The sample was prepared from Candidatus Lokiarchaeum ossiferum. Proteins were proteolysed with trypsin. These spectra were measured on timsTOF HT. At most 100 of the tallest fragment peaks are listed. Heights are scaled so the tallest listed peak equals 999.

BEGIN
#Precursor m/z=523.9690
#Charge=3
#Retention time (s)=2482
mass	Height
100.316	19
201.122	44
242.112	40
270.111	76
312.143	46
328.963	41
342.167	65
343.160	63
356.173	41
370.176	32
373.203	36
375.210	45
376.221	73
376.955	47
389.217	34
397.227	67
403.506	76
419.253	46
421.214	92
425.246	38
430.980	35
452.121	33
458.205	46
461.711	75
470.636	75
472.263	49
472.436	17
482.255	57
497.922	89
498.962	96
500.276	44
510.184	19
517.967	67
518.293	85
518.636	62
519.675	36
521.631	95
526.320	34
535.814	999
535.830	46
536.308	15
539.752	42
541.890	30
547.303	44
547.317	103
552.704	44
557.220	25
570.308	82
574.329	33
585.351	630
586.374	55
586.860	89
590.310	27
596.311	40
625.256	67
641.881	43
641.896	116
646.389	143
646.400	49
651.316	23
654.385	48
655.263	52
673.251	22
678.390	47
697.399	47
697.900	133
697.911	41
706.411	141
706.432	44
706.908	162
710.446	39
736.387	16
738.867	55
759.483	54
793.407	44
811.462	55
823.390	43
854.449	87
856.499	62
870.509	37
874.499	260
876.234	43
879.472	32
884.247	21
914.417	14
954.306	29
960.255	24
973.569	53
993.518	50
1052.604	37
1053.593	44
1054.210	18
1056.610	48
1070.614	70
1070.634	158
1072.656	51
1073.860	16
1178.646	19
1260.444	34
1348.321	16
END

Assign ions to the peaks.
419.253 = y4; 547.317 = y5; 646.389 = y6; 759.483 = y7; 874.499 = y8; 973.569 = y9; 1070.614 = y10; 535.814 = y10^2; 585.351 = y11^2; 641.896 = y12^2; 706.411 = y13^2; 500.276 = b5; 856.499 = y8-H2O; 1052.604 = y10-H2O; 1053.593 = y10-NH3; 697.399 = y13-H2O^2; 697.900 = y13-NH3^2; 270.111 = b3-H2O; 482.255 = b5-H2O; 678.390 = b7-H2O; 793.407 = b8-H2O; 517.967 = precursor-H2O^3; 518.293 = precursor-NH3^3; 706.908 = y13^2 M+1

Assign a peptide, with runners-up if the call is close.
GTEIVPVDLVQGSKK
Confidence: high
Next best: none